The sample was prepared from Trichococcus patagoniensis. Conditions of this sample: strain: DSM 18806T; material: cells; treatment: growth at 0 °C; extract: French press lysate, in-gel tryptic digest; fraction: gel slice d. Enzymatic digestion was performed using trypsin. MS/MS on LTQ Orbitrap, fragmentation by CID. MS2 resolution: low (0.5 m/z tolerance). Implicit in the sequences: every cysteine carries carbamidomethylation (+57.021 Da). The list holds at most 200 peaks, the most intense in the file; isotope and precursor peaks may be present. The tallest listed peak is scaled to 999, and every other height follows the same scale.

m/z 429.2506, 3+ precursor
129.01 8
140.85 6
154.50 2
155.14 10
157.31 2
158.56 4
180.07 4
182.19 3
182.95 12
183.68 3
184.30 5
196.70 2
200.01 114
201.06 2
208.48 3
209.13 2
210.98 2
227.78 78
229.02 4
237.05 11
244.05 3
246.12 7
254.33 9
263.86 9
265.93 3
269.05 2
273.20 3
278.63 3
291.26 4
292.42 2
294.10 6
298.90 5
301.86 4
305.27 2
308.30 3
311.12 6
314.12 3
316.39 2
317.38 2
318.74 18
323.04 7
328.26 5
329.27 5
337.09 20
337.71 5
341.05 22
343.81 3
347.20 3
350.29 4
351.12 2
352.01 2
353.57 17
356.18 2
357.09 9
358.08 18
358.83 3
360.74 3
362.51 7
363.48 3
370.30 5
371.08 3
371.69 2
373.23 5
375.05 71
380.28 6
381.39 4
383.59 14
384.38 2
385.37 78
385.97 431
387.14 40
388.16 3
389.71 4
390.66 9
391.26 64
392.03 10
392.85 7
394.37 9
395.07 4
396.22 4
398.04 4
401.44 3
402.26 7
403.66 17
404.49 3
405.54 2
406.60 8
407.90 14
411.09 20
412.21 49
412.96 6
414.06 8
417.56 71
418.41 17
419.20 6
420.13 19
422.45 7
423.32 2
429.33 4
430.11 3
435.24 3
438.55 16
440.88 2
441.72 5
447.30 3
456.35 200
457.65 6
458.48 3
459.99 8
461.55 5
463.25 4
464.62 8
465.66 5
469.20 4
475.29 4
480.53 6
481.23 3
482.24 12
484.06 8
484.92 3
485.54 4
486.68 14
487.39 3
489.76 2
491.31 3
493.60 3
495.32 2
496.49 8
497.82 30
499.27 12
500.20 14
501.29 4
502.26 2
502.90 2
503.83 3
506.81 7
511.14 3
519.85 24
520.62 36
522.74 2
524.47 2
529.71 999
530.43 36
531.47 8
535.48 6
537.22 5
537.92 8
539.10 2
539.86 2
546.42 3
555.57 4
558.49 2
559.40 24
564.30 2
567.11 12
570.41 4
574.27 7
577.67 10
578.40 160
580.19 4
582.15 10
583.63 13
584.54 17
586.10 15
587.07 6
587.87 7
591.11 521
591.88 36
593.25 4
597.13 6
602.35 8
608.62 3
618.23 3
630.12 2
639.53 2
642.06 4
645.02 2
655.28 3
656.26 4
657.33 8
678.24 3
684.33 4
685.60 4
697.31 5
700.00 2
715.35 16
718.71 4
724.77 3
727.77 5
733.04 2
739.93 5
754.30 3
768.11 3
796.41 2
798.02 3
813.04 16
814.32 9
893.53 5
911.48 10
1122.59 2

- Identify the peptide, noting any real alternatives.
  NIM(+15.99)PVLEVKAR [0.99]

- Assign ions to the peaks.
  m/z 200.01: a2+
m/z 375.05: b3+
m/z 391.26: y10+++
m/z 456.35: y8++ or y4-NH3+
m/z 529.71: y9++